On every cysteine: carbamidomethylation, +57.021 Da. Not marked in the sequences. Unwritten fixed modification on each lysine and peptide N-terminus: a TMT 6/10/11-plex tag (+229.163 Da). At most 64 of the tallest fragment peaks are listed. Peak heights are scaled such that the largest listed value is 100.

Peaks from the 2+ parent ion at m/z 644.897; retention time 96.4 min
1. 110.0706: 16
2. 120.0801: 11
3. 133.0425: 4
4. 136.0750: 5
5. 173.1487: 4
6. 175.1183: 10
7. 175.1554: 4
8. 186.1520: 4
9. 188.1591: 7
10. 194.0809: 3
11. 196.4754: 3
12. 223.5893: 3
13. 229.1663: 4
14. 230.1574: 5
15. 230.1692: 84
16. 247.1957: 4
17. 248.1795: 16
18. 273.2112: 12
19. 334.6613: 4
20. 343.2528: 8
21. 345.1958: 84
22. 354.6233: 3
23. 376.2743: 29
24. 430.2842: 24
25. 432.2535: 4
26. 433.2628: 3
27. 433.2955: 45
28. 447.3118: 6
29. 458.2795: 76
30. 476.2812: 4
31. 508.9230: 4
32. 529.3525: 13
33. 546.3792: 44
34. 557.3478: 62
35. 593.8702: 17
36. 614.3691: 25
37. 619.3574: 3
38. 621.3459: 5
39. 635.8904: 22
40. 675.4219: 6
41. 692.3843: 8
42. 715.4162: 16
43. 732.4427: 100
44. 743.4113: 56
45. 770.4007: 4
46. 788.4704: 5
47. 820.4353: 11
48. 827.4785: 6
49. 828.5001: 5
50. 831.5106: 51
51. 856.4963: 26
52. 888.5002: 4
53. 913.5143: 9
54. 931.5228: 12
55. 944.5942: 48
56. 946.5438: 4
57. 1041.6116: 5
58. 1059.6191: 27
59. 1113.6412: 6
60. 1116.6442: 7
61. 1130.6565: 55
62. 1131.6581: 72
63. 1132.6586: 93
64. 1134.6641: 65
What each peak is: y1 +K (376.2743), y2 +G (433.2955), y3 +L (546.3792), y4 +E (675.4219), y5 +G (732.4427), y6 +V (831.5106), y7 +L (944.5942), b1 +D (345.1958), b2 +L (458.2795), b3 +V (557.3478), b4 +G (614.3691), b5 +E (743.4113), b6 +L (856.4963), b7 +G (913.5143), y5-NH3 (715.4162), a2 (430.2842), a3 (529.3525), a6 (828.5001), precursor-H2O 2+ (635.8904), tag ion (230.1692)
Possible identities: {"DLVGELGK": 0.99}
Modifications: only the fixed ones | Calculated mass: 1287.7804 Da | Bonds covered: 7 of 7 | Source protein: Alpha-L-fucosidase (FUCA1, A0ABI8ANH3) | Taxon: Felis catus | Precursor neutral mass: 1287.779 Da

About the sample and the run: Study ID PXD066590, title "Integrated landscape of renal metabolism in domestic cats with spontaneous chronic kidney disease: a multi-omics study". The specimen is from Felis catus. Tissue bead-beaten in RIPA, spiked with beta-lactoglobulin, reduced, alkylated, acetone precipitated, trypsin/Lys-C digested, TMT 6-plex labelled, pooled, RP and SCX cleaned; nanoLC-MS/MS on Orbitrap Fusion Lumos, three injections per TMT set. Recorded for this sample: material: kidney cortex. Digestion enzyme: trypsin. Note that the instrument was Orbitrap Fusion Lumos.